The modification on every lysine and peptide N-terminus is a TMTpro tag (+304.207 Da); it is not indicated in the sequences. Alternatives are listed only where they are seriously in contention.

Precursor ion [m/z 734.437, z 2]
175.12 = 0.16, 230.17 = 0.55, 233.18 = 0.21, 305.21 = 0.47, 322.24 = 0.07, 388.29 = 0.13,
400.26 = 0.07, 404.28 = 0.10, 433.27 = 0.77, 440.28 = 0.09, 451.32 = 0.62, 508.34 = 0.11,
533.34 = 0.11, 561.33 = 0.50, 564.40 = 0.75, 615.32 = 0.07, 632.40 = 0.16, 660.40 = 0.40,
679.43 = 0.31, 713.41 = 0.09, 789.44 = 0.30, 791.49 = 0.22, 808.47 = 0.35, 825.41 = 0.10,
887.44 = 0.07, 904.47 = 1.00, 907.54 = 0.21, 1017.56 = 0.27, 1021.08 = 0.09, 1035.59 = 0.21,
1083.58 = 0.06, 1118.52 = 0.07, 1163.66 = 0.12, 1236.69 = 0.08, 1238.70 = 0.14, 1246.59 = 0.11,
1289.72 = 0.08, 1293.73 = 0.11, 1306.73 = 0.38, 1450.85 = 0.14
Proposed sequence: QQVEDLK 99%
Modified residues: only the fixed ones
Theoretical neutral mass: 1466.8590 Da
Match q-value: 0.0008
From protein: Upstream stimulatory factor 1 (Usf1, Q61069)
Residues the ladder does not order: none
Marked peaks:
175.12 = 0.16 <?>, 230.17 = 0.55 <?>, 233.18 = 0.21 <?>, 305.21 = 0.47 <intact tag>, 322.24 = 0.07 <?>, 388.29 = 0.13 <?>,
400.26 = 0.07 <?>, 404.28 = 0.10 <?>, 433.27 = 0.77 <b(1)>, 440.28 = 0.09 <?>, 451.32 = 0.62 <y(1)>, 508.34 = 0.11 <?>,
533.34 = 0.11 <a(2)>, 561.33 = 0.50 <b(2)>, 564.40 = 0.75 <y(2)>, 615.32 = 0.07 <?>, 632.40 = 0.16 <a(3)>, 660.40 = 0.40 <b(3)>,
679.43 = 0.31 <y(3)>, 713.41 = 0.09 <?>, 789.44 = 0.30 <b(4)>, 791.49 = 0.22 <?>, 808.47 = 0.35 <y(4)>, 825.41 = 0.10 <?>,
887.44 = 0.07 <b(5)-NH3>, 904.47 = 1.00 <b(5)>, 907.54 = 0.21 <y(5)>, 1017.56 = 0.27 <b(6)>, 1021.08 = 0.09 <?>, 1035.59 = 0.21 <y(6)>,
1083.58 = 0.06 <?>, 1118.52 = 0.07 <?>, 1163.66 = 0.12 <?>, 1236.69 = 0.08 <?>, 1238.70 = 0.14 <?>, 1246.59 = 0.11 <?>,
1289.72 = 0.08 <?>, 1293.73 = 0.11 <?>, 1306.73 = 0.38 <?>, 1450.85 = 0.14 <?>

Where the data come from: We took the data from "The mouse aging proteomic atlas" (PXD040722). Biological source: Mus musculus. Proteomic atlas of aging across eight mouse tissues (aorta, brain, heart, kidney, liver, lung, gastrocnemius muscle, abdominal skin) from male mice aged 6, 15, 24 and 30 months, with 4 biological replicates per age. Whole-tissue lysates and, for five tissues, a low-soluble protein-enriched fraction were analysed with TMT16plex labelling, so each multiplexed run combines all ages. Sample conditions: strain: C57BL/6J; genotype: wild type; mixed in run: ages 6, 15, 24 and 30 months. The peptides result from digestion with trypsin. The experiment used Orbitrap Fusion Lumos as its mass spectrometer.